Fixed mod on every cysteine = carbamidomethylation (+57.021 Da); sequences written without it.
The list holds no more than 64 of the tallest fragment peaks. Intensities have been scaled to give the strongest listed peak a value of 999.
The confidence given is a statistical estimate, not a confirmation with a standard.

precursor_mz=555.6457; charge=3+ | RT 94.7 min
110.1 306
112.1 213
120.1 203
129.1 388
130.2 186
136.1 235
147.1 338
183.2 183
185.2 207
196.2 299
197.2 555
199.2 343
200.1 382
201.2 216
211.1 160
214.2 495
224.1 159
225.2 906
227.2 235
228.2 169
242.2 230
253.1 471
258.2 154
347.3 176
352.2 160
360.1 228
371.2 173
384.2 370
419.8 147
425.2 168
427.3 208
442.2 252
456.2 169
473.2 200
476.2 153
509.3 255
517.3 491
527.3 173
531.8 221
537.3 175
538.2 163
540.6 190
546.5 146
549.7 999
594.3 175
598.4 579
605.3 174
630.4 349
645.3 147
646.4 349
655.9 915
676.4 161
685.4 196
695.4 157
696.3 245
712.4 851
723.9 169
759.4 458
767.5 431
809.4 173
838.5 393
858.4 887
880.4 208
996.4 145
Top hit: QILDDELAHLGISLK
Estimated confidence: very high, 99%
Mods: none
Formula: C74H125N19O24
Precursor error: +0.5 ppm
Explained intensity: 47%
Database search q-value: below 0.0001
Neutral mass: 1663.915 Da
Stretches of unproven order: Q1-I2, D5-E6, G11-I12, S13-L14
Annotation:
110.1 306 H immonium
112.1 213 unassigned
120.1 203 unassigned
129.1 388 y1-H2O
130.2 186 unassigned
136.1 235 unassigned
147.1 338 y1
183.2 183 unassigned
185.2 207 unassigned
196.2 299 unassigned
197.2 555 unassigned
199.2 343 unassigned
200.1 382 unassigned
201.2 216 unassigned
211.1 160 unassigned
214.2 495 a2
224.1 159 b2-H2O
225.2 906 unassigned
227.2 235 unassigned
228.2 169 unassigned
242.2 230 b2 or y2-H2O
253.1 471 unassigned
258.2 154 unassigned
347.3 176 y3
352.2 160 unassigned
360.1 228 unassigned
371.2 173 unassigned
384.2 370 y7^2
419.8 147 y8^2
425.2 168 unassigned
427.3 208 unassigned
442.2 252 a4 or y4-H2O
456.2 169 unassigned
473.2 200 unassigned
476.2 153 y9^2
509.3 255 b9-H2O^2
517.3 491 y5
527.3 173 unassigned
531.8 221 unassigned
537.3 175 unassigned
538.2 163 unassigned
540.6 190 unassigned
546.5 146 unassigned
549.7 999 prec-H2O^3
594.3 175 b11-H2O^2
598.4 579 y11^2
605.3 174 unassigned
630.4 349 y6
645.3 147 unassigned
646.4 349 unassigned
655.9 915 y12^2
676.4 161 unassigned
685.4 196 unassigned
695.4 157 unassigned
696.3 245 b6-H2O
712.4 851 y13^2
723.9 169 unassigned
759.4 458 unassigned
767.5 431 y7
809.4 173 b7-H2O
838.5 393 y8
858.4 887 unassigned
880.4 208 b8-H2O
996.4 145 unassigned

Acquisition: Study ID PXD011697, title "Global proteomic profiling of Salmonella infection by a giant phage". The sample comes from Salmonella phage SPN3US. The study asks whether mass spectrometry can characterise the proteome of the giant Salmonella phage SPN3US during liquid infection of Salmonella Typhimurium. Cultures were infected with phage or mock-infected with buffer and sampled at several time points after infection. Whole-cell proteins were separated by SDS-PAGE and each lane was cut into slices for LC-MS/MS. The proteins were cleaved with trypsin. These spectra were measured on Orbitrap Fusion Lumos. Fragments were measured at unit resolution, so match them within 0.5 m/z.